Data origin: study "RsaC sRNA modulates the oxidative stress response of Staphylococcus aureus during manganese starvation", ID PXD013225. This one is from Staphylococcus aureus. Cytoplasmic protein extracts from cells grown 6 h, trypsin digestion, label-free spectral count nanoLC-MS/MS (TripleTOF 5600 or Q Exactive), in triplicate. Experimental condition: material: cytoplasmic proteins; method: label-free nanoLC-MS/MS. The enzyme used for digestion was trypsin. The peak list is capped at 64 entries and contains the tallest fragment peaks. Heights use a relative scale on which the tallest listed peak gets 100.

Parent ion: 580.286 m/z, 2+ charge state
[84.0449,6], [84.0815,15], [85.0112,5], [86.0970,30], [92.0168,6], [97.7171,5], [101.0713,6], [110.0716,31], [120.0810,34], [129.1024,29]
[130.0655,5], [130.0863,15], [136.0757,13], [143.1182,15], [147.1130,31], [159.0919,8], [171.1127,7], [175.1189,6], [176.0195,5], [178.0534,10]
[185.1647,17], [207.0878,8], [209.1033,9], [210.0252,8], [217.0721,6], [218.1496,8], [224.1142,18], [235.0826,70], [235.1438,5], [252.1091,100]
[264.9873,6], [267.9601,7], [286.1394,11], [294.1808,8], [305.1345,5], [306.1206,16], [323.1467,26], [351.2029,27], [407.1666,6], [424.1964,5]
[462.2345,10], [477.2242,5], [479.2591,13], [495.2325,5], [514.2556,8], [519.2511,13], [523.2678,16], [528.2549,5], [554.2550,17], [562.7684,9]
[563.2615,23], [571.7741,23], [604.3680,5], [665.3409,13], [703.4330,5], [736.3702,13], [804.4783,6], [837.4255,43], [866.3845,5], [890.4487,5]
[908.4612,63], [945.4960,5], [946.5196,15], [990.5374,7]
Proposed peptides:
* NHATAWQGFK - 99%
Bonds covered: 9 of 9
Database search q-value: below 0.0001
Protein match: Formate acetyltransferase (pflB, Q99WZ7)
Order not fixed by the main ion series: none
Annotation:
- 147.1130: y1
- 294.1808: y2
- 351.2029: y3
- 479.2591: y4
- 665.3409: y5
- 736.3702: y6
- 837.4255: y7
- 908.4612: y8
- 523.2678: y9 2+
- 252.1091: b2
- 323.1467: b3
- 424.1964: b4
- 495.2325: b5
- 866.3845: b8
- 129.1024: y1-H2O
- 130.0863: y1-NH3
- 462.2345: y4-NH3
- 890.4487: y8-H2O
- 514.2556: y9-H2O 2+
- 235.0826: b2-NH3
- 305.1345: b3-H2O
- 306.1206: b3-NH3
- 407.1666: b4-NH3
- 477.2242: b5-H2O
- 224.1142: a2
- 571.7741: precursor-NH3 2+
- 209.1033: HA internal
- 84.0449: Q-NH3 immonium
- 84.0815: K-NH3 immonium
- 101.0713: Q immonium
- 110.0716: H immonium
- 120.0810: F immonium
- 159.0919: W immonium